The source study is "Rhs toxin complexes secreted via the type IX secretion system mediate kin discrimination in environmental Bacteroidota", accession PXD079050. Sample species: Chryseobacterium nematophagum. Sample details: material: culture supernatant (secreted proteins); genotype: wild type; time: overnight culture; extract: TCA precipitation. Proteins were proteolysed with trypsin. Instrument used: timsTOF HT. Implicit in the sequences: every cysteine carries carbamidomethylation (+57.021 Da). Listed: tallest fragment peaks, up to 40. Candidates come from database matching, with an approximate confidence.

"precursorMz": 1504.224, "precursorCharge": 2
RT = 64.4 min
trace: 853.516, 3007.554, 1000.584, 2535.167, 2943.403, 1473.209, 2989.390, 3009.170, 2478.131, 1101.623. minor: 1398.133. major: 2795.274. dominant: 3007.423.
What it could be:
* LVPYGPLLFTPAM(ox)MGVNYGQACFEGMK - 20%
* LVPYGPLLFTPAMM(ox)GVNYGQACFEGMK - 20%
* LVPYGPLLFTPAMMGVNYGQACFEGM(ox)K - 15%
Localization is not certain.
Precursor neutral mass: 3006.433 Da
Interpreted peaks for the leading candidate: 853.516: b8; 1000.584: b9; 1101.623: b10; 1398.133: y25++; 2478.131: y22; 2535.167: y23; 2795.274: y25; 3007.423: p